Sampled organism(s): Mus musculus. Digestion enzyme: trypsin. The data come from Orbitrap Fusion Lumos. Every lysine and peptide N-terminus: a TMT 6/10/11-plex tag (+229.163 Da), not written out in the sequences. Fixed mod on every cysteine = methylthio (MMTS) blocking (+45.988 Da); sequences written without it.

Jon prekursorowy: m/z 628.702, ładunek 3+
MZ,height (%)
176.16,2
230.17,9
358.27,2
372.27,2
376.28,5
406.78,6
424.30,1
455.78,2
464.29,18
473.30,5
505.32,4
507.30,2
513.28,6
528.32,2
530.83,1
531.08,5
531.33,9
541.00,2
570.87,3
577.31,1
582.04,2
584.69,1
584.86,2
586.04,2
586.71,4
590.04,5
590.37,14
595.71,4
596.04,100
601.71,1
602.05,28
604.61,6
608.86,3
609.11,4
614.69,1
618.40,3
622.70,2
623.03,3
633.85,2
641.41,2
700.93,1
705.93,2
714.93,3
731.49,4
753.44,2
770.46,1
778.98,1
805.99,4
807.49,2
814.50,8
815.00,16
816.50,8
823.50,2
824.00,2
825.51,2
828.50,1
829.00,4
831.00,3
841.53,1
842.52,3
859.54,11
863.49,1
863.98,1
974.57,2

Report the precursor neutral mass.
In daltons, 1883.084, from (m/z − 1.00728) × 3.

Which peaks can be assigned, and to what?
y1 +K 376.28 | y2 +E 505.32 | y3 +L 618.40 | y4 +L 731.49 | y5 +Q 859.54 | y6 +D 974.57 | b2^2 +RK 372.27 | b4^2 +S[Phospho]D 513.28 | b5^2 +Q 577.31 | b6^2 +L 633.85 | y5-H2O 841.53 | y5-NH3 842.52 | y8-H3PO4^2 700.93 | b3-H3PO4^2 406.78 | b4-H3PO4^2 464.29 | b5-H3PO4^2 528.32 | b6-H3PO4^2 584.86 | b7-H3PO4^2 641.41 | b8-H3PO4^2 705.93 | parent-H3PO4^3 596.04 | parent-H2O^3 622.70 | parent-NH3^3 623.03 | whole tag 230.17

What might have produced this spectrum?
RKS[Phospho]DQLLEK
Assignment confidence: 99%

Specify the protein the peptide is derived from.
Cardiac-enriched FHL2-interacting protein (CEFIP, D3Z1D3), residues 1174 to 1182.

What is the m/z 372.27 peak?
m/z 372.27 is b2^2: the first 2 residues (RK), charge 2+.

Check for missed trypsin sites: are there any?
Uncut after R1 and K2; total 2.

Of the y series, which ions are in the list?
y1, y2, y3, y4, y5 and y6.